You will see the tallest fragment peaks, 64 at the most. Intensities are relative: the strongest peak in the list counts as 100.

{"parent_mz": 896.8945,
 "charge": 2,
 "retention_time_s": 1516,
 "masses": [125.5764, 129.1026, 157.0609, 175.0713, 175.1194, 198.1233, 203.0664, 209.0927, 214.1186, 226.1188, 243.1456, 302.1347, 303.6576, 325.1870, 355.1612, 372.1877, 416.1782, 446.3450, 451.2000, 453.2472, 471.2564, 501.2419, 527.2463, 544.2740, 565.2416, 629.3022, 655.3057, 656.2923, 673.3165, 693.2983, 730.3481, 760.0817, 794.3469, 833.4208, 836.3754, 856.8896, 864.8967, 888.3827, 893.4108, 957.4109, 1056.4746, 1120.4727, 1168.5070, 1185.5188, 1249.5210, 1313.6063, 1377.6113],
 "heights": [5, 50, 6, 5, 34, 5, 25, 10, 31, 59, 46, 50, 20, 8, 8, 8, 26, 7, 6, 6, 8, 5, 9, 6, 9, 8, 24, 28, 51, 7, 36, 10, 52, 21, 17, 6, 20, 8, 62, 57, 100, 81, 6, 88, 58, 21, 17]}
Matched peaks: 175.12 y1 +R, 451.20 y3 +M(ox)E, 565.24 y4 +N, 693.30 y5 +Q, 794.35 y6 +T, 957.41 y7 +Y, 1120.47 y8 +Y, 1249.52 y9 +E, 1377.61 y10 +K, 203.07 b2 +SD, 302.13 b3 +V, 416.18 b4 +N, 544.27 b5 +K, 673.32 b6 +E, 836.38 b7 +Y, 501.24 y4-64, 629.30 y5-64, 730.35 y6-64, 893.41 y7-64, 1056.47 y8-64, 1185.52 y9-64, 1313.61 y10-64, 527.25 b5-17, 655.31 b6-18, 656.29 b6-17, 175.07 a2, 864.90 parent-64^2, 888.38 parent-17^2, 214.12 VN internal, 243.15 NK internal, 372.19 NKE internal, 471.26 VNKE internal
Likeliest peptide: SDVNKEYYTQNM(ox)ER
Probability: 99%
Other possibilities: nothing close
Mods: oxidation on M12 | Chemical formula: C74H113N21O29S | Calculated monoisotopic mass: 1791.7734 Da | Explained intensity: 81% | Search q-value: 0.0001

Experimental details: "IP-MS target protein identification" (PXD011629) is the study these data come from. Experimental condition: material: SDS-PAGE gel band of immunoprecipitate; treatment: immunoprecipitation with monoclonal antibody; extract: antibody pull-down, in-gel digest. Digestion was done with trypsin. Fragmentation used: HCD.